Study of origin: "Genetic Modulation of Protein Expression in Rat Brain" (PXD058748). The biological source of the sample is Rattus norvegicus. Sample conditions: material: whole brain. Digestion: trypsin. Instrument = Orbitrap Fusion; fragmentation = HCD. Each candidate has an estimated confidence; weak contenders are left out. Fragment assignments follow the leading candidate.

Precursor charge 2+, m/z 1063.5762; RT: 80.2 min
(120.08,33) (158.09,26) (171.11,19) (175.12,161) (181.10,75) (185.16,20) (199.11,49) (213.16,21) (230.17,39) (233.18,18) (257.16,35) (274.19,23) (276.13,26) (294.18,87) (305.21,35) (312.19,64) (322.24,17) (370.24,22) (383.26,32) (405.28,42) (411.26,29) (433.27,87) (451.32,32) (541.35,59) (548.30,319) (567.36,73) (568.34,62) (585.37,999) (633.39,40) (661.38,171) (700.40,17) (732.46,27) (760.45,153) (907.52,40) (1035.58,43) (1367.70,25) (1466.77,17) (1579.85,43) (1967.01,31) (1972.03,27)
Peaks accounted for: {"immonium F": 120.08, "y1-NH3+": 158.09, "PT-CO internal": 171.11, "y1+": 175.12, "PT-H2O internal": 181.10, "LV-CO internal": 185.16, "PT internal": 199.11, "LV internal": 213.16, "y2-NH3+": 257.16, "y2+": 274.19, "FQ internal": 276.13, "PTI-H2O internal": 294.18, "whole tag": 305.21, "PTI internal": 312.19, "y3-NH3+": 370.24, "a1+": 405.28, "PTIV internal": 411.26, "b1+": 433.27, "b2+": 548.30, "y5-H2O+": 567.36, "y5-NH3+": 568.34, "y5+": 585.37, "a3+": 633.39, "b3+": 661.38, "y6+": 700.40, "a4+": 732.46, "b4+": 760.45, "b5+": 907.52, "b6+": 1035.58}
Candidate: [TMTpro]-QDLVFQYVEDPTIVR
How sure: 99%
Modified residues: a TMTpro tag on the N-terminus | Chemical formula: C91[13C]7H153N21[15N]2O29 | Share of listed intensity explained: 89% | Bonds covered: 10 of 14 | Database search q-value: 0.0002 | Neutral mass: 2125.138 Da | Stretches of unproven order: Y7-E9, P11-I13